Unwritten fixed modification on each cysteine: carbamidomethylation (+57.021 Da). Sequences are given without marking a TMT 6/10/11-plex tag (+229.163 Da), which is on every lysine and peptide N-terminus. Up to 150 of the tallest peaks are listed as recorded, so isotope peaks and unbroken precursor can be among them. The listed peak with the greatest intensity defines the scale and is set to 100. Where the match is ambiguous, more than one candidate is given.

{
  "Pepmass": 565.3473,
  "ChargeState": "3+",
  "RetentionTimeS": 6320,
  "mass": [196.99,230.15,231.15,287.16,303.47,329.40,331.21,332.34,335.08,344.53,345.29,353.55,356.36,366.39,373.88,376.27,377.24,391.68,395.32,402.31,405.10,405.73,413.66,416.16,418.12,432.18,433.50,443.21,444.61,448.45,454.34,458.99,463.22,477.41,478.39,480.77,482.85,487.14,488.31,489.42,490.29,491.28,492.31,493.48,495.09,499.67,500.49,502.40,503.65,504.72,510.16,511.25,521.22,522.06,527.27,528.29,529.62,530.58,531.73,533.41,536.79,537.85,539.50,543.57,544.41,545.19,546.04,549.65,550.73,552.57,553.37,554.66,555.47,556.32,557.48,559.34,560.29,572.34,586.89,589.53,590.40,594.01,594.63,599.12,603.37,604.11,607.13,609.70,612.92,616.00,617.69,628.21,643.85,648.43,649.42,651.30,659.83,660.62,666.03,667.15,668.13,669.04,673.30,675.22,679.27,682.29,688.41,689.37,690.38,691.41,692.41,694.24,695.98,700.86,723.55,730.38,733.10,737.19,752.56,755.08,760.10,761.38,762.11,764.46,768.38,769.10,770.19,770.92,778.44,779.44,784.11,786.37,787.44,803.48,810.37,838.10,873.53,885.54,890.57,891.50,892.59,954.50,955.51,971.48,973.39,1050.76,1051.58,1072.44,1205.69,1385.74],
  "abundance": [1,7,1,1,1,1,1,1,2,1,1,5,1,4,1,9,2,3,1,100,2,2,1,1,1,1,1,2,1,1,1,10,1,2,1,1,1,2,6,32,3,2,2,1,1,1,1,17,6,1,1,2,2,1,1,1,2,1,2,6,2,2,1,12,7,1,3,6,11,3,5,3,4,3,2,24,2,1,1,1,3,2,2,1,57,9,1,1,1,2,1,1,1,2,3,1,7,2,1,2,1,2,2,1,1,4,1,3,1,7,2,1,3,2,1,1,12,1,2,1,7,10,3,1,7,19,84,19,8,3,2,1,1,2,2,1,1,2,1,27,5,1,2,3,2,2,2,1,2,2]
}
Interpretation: TKDLSSDIK
ID confidence: high
Matched intensity: 45%; Cleavages seen: 6 of 8; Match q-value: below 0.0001; Residues whose order the peaks leave open: T1-D3
Annotated peaks:
376.27 → y1
489.42 → y2
691.41 → y4
778.44 → y5
891.50 → y6
402.31 → b3²⁺
458.99 → b4²⁺
502.40 → b5²⁺
546.04 → b6²⁺
1205.69 → b7
603.37 → b7²⁺
659.83 → b8²⁺
761.38 → y5-NH3
559.34 → precursor-H2O³⁺
377.24 → y1 M+1
490.29 → y2 M+1
692.41 → y4 M+1
779.44 → y5 M+1
892.59 → y6 M+1

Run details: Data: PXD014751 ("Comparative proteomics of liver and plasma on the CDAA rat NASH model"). Organism: Rattus norvegicus. Sample details: strain: Han Wistar (RjHan:WI); time: 12 weeks on diet; diet: CDAA and CSAA animals mixed in one TMT plex. Proteins were digested with trypsin. Fragmentation: CID; instrument: Orbitrap Fusion Lumos. Fragment tolerance: 0.5 m/z.